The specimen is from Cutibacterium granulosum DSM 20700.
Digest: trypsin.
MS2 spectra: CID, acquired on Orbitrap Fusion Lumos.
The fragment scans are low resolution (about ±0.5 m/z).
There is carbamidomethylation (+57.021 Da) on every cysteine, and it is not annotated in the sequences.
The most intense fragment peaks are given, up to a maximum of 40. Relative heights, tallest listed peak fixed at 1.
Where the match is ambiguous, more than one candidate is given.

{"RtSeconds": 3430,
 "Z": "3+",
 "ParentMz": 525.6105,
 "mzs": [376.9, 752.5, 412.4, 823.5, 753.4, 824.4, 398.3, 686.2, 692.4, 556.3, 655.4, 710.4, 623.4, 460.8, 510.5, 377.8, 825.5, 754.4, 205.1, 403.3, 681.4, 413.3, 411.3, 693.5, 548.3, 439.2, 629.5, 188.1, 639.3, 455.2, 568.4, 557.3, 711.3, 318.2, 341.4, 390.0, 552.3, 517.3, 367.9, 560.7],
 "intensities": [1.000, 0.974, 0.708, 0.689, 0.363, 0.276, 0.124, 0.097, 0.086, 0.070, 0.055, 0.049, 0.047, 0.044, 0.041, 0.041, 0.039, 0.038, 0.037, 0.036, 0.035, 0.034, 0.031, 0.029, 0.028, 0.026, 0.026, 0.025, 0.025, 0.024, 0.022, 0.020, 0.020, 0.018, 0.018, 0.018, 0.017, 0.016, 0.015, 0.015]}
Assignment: MGHIELAAPVTHIW (almost certain)
Chemical formula: C73H111N19O18S
Mass error: +1.4 ppm
Share of listed intensity explained: 80%
Bond coverage: 10 of 13
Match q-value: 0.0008
From protein: DNA-directed RNA polymerase subunit beta' (rpoC, A0A9X5LVD1)
Position in protein: 92-105
Taxon: Cutibacterium granulosum
Peptide ends: one end was not made by the enzyme
Residues the ladder does not order: M1-I4
Peaks accounted for: 205.1 -> y(1), 318.2 -> y(2), 376.9 -> b(7)++, 412.4 -> b(8)++ or y(7)++, 439.2 -> b(4), 455.2 -> y(3), 460.8 -> b(9)++, 510.5 -> b(10)++, 556.3 -> y(4), 557.3 -> y(4) M+1, 568.4 -> b(5), 629.5 -> b(12)++, 655.4 -> y(5), 681.4 -> b(6), 686.2 -> b(13)++, 752.5 -> y(6), 753.4 -> y(6) M+1, 823.5 -> y(7) or b(8)